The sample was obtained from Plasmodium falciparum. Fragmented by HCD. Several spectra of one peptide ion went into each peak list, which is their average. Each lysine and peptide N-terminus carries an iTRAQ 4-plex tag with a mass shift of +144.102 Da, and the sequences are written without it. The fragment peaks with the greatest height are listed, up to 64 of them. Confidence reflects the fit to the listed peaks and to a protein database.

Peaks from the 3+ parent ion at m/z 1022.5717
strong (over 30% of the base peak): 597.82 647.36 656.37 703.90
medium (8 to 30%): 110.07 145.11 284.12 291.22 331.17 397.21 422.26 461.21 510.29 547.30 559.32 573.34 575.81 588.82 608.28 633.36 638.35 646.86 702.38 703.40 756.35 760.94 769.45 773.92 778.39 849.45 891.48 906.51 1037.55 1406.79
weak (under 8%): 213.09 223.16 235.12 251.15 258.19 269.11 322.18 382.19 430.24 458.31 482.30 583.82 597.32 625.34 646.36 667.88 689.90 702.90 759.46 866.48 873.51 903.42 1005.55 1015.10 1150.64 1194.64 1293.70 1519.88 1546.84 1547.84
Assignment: ADVGKNYGTVLIPDALLMHLPHMK (prob. 0.99)
Monoisotopic mass: 3064.6931 Da
Explained intensity: 72%
Stretches of unproven order: A1-D2, G4-K5, Y7-G8, P13-D14, A15-L16
Ions assigned: 656.37 = y(4), 647.36 = b(10) 2+, 703.90 = b(11) 2+, 597.82 = b(9) 2+, 638.35 = b(10)-H2O 2+, 422.26 = y(2), 588.82 = b(9)-H2O 2+, 291.22 = y(1), 769.45 = y(5), 773.92 = y(12) 2+, 906.51 = y(6), 284.12 = PDA internal, 559.32 = y(3), 110.07 = Imm-H, 1037.55 = y(7), 331.17 = b(2), 397.21 = IPDA internal, 547.30 = b(8) 2+, 145.11 = whole tag, 510.29 = PDALL internal, 1406.79 = b(11), 866.48 = b(14) 2+, 1150.64 = y(8), 430.24 = b(3), 213.09 = PD internal, 1547.84 = y(12) 13C, 873.51 = b(6), 382.19 = LMH internal, 1519.88 = b(12), 1546.84 = y(12), 235.12 = PH internal, 251.15 = HL internal, 759.46 = b(5), 269.11 = MH internal, 1293.70 = b(10), 1194.64 = b(9), 223.16 = HL-CO internal, 667.88 = y(10) 2+